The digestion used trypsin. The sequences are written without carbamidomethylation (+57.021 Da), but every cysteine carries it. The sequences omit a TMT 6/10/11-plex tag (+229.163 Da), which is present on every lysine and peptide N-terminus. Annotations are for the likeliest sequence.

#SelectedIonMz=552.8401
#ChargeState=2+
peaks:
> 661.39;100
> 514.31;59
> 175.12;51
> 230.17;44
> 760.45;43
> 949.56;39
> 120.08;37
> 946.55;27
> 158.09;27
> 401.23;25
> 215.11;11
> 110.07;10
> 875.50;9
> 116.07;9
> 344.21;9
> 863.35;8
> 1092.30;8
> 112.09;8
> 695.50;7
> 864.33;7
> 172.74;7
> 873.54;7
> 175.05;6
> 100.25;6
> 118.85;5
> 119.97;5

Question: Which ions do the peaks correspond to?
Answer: 175.12 (y1); 344.21 (b1); 401.23 (b2); 514.31 (b3); 661.39 (b4); 760.45 (b5); 873.54 (b6); 158.09 (y1-17); 215.11 (y2-17); 112.09 (immonium R-17); 120.08 (immonium F); 230.17 (whole tag)

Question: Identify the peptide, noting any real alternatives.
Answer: NGIFVLGR - 99%

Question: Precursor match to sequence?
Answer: The calculated m/z is 552.8400, so the error is +0.2 ppm.

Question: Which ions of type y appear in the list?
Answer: y1.

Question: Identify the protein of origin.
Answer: ATP-citrate synthase (ACLY, P53396), residues 1058 to 1065.

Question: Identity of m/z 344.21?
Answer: The m/z 344.21 peak is b1, meaning the first residue (N), charge 1+.